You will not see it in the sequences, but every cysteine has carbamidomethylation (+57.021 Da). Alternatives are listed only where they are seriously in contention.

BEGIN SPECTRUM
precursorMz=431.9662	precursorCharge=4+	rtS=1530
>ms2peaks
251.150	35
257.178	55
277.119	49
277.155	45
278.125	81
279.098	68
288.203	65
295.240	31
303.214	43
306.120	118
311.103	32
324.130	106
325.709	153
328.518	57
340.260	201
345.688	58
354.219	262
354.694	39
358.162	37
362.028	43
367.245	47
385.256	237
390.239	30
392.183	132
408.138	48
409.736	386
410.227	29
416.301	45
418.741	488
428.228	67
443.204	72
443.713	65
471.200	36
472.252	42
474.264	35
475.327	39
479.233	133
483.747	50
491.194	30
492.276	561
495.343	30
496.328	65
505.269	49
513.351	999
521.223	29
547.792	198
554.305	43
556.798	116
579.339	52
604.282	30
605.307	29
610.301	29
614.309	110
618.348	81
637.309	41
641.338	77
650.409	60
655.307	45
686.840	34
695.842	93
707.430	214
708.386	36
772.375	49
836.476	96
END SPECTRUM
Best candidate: YKSEFLANMSHELR (high)
Explained intensity: 7%
Backbone bonds with an ion: 7 of 13
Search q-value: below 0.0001
Observed mass: 1723.836 Da
Fragment ions:
288.203 → y2 +LR
554.305 → y4 +HE
641.338 → y5 +S
772.375 → y6 +M
443.713 → y7(2+) +N
479.233 → y8(2+) +A
655.307 → b5

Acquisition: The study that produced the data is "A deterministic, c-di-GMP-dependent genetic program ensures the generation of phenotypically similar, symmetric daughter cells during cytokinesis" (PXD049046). This sample is of Myxococcus xanthus origin. Conditions of this sample: material: cells; treatment: biotin 100 µM and cephalexin 35 µg/ml; time: 4 h; medium: 1% CTT liquid medium; extract: streptavidin enrichment of biotinylated proteins, on-bead tryptic digest. Peptides were produced with trypsin as the protease. Note that the data were acquired on Orbitrap Exploris 480 with HCD fragmentation.